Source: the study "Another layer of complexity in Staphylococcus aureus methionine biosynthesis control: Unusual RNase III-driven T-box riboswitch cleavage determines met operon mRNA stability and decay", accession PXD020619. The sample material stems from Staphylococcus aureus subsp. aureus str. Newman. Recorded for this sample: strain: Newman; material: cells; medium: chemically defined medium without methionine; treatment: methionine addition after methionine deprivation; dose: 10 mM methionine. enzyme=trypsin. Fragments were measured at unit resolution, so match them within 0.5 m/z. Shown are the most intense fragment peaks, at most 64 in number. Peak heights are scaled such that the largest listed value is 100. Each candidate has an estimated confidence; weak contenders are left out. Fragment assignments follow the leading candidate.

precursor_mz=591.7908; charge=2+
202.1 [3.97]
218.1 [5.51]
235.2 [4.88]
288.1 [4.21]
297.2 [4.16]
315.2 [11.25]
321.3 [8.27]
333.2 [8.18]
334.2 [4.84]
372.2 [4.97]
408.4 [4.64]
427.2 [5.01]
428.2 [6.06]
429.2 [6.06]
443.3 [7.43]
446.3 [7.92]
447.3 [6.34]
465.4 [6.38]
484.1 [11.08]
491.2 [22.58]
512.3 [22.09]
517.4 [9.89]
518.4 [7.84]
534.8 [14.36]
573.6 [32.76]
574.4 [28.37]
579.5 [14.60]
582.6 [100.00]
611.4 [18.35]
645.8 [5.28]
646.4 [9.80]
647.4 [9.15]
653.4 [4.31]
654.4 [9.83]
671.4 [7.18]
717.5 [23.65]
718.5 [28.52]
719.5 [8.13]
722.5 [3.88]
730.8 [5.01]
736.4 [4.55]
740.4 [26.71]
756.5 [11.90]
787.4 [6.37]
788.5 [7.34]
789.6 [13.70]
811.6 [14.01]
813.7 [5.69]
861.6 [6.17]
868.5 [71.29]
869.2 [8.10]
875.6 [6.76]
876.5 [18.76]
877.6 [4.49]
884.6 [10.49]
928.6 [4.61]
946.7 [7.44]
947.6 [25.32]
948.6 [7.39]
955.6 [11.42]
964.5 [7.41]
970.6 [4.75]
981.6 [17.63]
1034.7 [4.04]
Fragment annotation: [(512.3, "y(4)"), (611.4, "y(5) +V"), (740.4, "y(6) +E"), (811.6, "y(7) +A"), (868.5, "y(8) +G"), (981.6, "y(9) +L"), (534.8, "y(10)(2+) +S"), (202.1, "b(2) +NS"), (315.2, "b(3) +L"), (372.2, "b(4) +G"), (443.3, "b(5) +A"), (671.4, "b(7) +EV"), (928.6, "b(9) +EQ"), (722.5, "y(6)-H2O"), (964.5, "y(9)-NH3"), (297.2, "b(3)-H2O"), (653.4, "b(7)-H2O"), (654.4, "b(7)-NH3"), (582.6, "parent-H2O(2+)")]
First choice: NSLGAEVEQHV
Confidence: 0.99
PTMs: none
Monoisotopic mass: 1181.5677 Da
Precursor mass error: -0.5 ppm
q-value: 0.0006
Source protein: Isochorismatase family protein (NWMN_1856, A0A0H3K9A7)
Protein's organism: Staphylococcus aureus
Measured neutral mass: 1181.567 Da
Residues whose order the peaks leave open: E8-Q9, H10-V11